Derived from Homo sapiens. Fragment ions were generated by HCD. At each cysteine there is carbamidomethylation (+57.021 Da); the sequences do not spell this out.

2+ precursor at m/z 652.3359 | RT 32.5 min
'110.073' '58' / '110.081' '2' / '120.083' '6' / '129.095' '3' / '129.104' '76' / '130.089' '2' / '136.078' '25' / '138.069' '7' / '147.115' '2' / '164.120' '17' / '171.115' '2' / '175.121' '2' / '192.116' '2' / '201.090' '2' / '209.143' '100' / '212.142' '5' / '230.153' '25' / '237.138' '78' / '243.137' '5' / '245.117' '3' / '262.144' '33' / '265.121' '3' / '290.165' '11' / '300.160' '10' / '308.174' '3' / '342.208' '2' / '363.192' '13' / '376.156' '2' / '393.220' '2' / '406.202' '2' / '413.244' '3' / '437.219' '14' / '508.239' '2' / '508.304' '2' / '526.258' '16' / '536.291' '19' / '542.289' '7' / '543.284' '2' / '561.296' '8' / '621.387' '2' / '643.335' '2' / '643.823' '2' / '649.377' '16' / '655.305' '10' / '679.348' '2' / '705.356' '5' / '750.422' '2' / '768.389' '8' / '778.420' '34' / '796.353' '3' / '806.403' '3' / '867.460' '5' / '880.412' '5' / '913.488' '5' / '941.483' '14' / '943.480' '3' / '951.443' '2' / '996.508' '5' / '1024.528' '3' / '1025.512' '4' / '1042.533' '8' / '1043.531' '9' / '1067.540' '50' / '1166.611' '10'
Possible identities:
1) HVAEVLEYTKD [almost certain]
Modified residues: none
Explained intensity: 78%
From protein: Eukaryotic translation initiation factor 2 subunit 1 (EIF2S1, P05198)
Protein positions: 114-124
Protein's organism: Homo sapiens
Matched peaks:
ion	m/z
Imm-H	110.073
Imm-Y	136.078
int(VA)	171.115
int(AE)	201.090
a2	209.143
int(TK-H2O)	212.142
int(TK)	230.153
b2	237.138
int(LE)	243.137
y2-NH3	245.117
y2	262.144
int(YT)	265.121
b3-H2O	290.165
int(VAE)	300.160
b3	308.174
int(EVL)	342.208
y3	363.192
int(YTK)	393.220
int(LEY)	406.202
int(AEVL)	413.244
b4	437.219
y4	526.258
b5	536.291
parent-H2O^2	643.335
parent-NH3^2	643.823
b6	649.377
y5	655.305
a7	750.422
y6	768.389
b7	778.420
y7	867.460
a8	913.488
b8	941.483
y8	996.508
b9-H2O	1024.528
b9	1042.533
b9+i	1043.531
y9	1067.540
y10	1166.611